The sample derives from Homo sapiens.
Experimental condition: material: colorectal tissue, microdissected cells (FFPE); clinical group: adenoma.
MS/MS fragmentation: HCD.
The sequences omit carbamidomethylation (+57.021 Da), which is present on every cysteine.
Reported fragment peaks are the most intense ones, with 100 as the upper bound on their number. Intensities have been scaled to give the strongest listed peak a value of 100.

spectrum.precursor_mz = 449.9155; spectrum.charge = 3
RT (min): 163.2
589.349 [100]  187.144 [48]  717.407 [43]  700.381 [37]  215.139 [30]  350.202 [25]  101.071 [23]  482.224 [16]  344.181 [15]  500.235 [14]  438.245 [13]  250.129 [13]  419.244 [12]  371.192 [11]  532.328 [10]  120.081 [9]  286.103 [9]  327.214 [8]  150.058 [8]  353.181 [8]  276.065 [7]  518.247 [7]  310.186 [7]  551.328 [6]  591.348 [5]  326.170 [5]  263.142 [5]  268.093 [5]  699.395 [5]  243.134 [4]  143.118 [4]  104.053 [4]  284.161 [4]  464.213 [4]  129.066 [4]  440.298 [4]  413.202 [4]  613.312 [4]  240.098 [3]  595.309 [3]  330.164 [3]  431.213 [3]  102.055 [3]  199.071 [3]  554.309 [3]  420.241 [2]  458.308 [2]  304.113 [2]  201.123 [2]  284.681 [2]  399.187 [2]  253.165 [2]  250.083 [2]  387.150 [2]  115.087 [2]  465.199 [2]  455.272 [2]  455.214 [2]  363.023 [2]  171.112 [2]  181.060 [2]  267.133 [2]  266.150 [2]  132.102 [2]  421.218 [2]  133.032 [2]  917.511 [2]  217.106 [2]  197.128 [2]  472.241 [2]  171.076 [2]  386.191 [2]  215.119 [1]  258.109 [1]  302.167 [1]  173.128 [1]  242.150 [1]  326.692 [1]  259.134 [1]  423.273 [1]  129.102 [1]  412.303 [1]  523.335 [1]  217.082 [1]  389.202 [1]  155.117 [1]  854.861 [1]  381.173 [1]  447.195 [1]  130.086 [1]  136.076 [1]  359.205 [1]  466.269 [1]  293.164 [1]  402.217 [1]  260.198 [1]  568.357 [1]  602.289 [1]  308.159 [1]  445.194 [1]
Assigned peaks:
150.06 → y1+ +M
263.14 → y2+ +I
419.24 → y3+ +R
532.33 → y4+ +L
589.35 → y5+ +G
717.41 → y6+ +Q
359.21 → y6++
215.14 → b2+ +TL
344.18 → b3+ +E
431.21 → b4+ +S
518.25 → b5+ +S
402.22 → y3-NH3+
700.38 → y6-NH3+
197.13 → b2-H2O+
326.17 → b3-H2O+
413.20 → b4-H2O+
500.24 → b5-H2O+
187.14 → a2+
143.12 → int. GL-CO
171.11 → int. GL
173.13 → int. SI-CO
199.07 → int. ES-H2O
201.12 → int. SI
217.08 → int. ES
242.15 → int. IQ
243.13 → int. LE
286.10 → int. ESS-H2O
304.11 → int. ESS
327.21 → int. GLR
330.16 → int. LES
440.30 → int. GLRI
455.27 → int. QGLR
101.07 → Q immonium
102.06 → E immonium
104.05 → M immonium
ID: TLESSIQGLRIM, probability 99%
Modifications: none
Molecular formula: C57H102N16O19S
Monoisotopic mass: 1346.7228 Da
Error: +1.4 ppm
Share of listed intensity explained: 66%
Backbone bonds with an ion: 10 of 11
Source protein: Actin-related protein 2/3 complex subunit 1A (ARPC1A, Q92747)
Organism: Homo sapiens
Neutral mass: 1346.725 Da
Order not shown by the fragments: T1-L2